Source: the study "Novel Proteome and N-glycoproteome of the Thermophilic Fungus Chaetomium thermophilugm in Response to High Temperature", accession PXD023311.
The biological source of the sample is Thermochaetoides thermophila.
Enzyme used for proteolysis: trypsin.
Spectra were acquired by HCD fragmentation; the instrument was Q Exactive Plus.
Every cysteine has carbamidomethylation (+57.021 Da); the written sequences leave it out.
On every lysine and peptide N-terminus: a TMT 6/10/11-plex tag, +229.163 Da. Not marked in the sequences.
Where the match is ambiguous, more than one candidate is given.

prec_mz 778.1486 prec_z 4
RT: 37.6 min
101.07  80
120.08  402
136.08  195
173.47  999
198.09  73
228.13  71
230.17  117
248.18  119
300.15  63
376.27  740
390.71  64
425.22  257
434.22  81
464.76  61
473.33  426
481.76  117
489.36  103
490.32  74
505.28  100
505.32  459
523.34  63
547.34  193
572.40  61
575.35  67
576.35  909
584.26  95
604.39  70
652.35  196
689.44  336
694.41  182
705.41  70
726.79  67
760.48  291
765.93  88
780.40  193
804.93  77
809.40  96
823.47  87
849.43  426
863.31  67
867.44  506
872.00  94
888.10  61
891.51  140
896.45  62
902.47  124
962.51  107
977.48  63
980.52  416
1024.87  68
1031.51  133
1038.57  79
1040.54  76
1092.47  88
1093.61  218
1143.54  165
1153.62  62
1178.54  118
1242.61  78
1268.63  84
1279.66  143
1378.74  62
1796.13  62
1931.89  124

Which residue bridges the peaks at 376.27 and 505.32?
Observed 129.05, residue mass 129.04, matched to glutamate (E).

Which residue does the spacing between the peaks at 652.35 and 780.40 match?
For a gap of 128.05, the match is glutamine (Q), with residue mass 128.06.

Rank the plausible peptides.
SSTFQSIIDAVQTYADDFMAIAEK (confidence 99%)

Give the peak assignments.
y(1)	376.27
y(2)	505.32
y(3)	576.35
y(4)	689.44
y(5)	760.48
y(6)	891.51
y(7)	1038.57
y(8)	1153.62
y(9)	1268.63
b(3)	505.28
b(4)	652.35
b(5)	780.40
b(6)	867.44
b(7)	980.52
b(8)	1093.61
b(10)	1279.66
b(11)	1378.74
b(6)-H2O	849.43
b(7)-H2O	962.51
int VQ	228.13
int IDA	300.15
imm(Q)	101.07
imm(F)	120.08
imm(Y)	136.08
intact tag	230.17

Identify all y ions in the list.
y1, y2, y3, y4, y5, y6, y7, y8 and y9.